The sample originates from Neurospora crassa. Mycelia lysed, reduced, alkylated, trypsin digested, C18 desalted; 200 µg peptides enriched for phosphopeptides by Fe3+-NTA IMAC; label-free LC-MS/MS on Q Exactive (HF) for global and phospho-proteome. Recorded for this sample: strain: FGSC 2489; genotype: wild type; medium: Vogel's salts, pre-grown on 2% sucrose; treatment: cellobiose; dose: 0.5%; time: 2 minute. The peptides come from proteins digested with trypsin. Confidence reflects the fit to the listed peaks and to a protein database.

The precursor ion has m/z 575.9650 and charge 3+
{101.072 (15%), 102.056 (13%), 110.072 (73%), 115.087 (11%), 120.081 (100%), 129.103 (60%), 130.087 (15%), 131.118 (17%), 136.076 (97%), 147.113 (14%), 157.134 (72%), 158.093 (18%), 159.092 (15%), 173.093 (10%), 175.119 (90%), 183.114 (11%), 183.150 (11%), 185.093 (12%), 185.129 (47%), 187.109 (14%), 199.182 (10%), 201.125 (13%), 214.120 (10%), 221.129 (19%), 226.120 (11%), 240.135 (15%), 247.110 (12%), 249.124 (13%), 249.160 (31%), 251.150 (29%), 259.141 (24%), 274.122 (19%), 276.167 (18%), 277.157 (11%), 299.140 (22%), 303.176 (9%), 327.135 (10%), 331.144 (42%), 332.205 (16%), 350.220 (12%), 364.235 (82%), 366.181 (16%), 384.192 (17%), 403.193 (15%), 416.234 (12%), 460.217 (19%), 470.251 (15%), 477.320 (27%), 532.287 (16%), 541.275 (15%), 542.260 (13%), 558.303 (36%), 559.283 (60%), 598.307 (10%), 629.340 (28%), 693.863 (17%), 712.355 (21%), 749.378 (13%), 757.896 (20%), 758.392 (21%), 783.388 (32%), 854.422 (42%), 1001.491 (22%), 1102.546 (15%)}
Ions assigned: {"y(1)": 175.119, "y(2)": 276.167, "y(4)": 470.251, "y(5)": 598.307, "y(6)": 712.355, "y(7)": 783.388, "y(8)": 854.422, "y(9)": 1001.491, "y(10)": 1102.546, "b(2)": 185.129, "y(1)-NH3": 158.093, "y(2)-NH3": 259.141, "a(2)": 157.134, "internal-TF-CO": 221.129, "internal-TF": 249.124, "internal-LY-CO": 249.160, "internal-LY": 277.157, "internal-YY-CO": 299.140, "internal-YY": 327.135, "immonium Q": 101.072, "immonium H": 110.072, "immonium F": 120.081, "immonium Y": 136.076}
First choice: ALLYYTFAANQGHTR [0.99]
Theoretical neutral mass: 1724.8635 Da | Mass error: +5.6 ppm | Explained intensity: 50% | Cleavages seen: 10 of 14 | Species: Neurospora crassa | Measured neutral mass: 1724.873 Da